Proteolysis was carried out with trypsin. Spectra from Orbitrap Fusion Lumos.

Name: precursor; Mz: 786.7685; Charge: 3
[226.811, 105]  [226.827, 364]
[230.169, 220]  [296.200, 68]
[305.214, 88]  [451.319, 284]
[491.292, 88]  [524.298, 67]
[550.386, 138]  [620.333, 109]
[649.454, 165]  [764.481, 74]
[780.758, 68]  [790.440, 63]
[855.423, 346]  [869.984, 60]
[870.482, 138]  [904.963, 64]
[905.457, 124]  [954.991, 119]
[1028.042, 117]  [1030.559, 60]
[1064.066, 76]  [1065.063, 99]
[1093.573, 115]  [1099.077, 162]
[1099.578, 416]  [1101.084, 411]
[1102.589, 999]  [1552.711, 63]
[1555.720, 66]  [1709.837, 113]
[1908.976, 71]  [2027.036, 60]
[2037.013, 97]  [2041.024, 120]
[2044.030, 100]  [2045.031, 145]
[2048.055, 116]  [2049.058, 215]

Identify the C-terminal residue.
K = lysine.

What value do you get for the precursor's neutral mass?
2357.284 Da, found by subtracting 1.00728 from the m/z and multiplying the difference by 3.

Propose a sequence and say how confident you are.
[TMTpro]-WEGITRPYSAEDVVK[TMTpro]
P(correct): 99%
Alternatives: none

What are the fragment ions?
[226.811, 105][?]  [226.827, 364][?]
[230.169, 220][?]  [296.200, 68][?]
[305.214, 88][tag ion]  [451.319, 284][y1]
[491.292, 88][b1]  [524.298, 67][b6^2]
[550.386, 138][y2]  [620.333, 109][b2]
[649.454, 165][y3]  [764.481, 74][y4]
[780.758, 68][p-18^3]  [790.440, 63][b4]
[855.423, 346][b12^2]  [869.984, 60][y13^2]
[870.482, 138][?]  [904.963, 64][b13^2]
[905.457, 124][b13^2 iso1]  [954.991, 119][?]
[1028.042, 117][?]  [1030.559, 60][b6-17]
[1064.066, 76][?]  [1065.063, 99][?]
[1093.573, 115][?]  [1099.077, 162][?]
[1099.578, 416][?]  [1101.084, 411][?]
[1102.589, 999][?]  [1552.711, 63][?]
[1555.720, 66][?]  [1709.837, 113][b12]
[1908.976, 71][?]  [2027.036, 60][?]
[2037.013, 97][?]  [2041.024, 120][?]
[2044.030, 100][?]  [2045.031, 145][?]
[2048.055, 116][?]  [2049.058, 215][?]

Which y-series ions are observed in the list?
y1, y2, y3, y4 and y13.

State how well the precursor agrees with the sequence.
Taking 786.7698 as the calculated m/z, the error equals -1.7 ppm.

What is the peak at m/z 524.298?
Identity of m/z 524.298: b6^2 - the first 6 residues (WEGITR), charge 2+.

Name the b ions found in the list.
b1, b2, b4, b6, b12 and b13.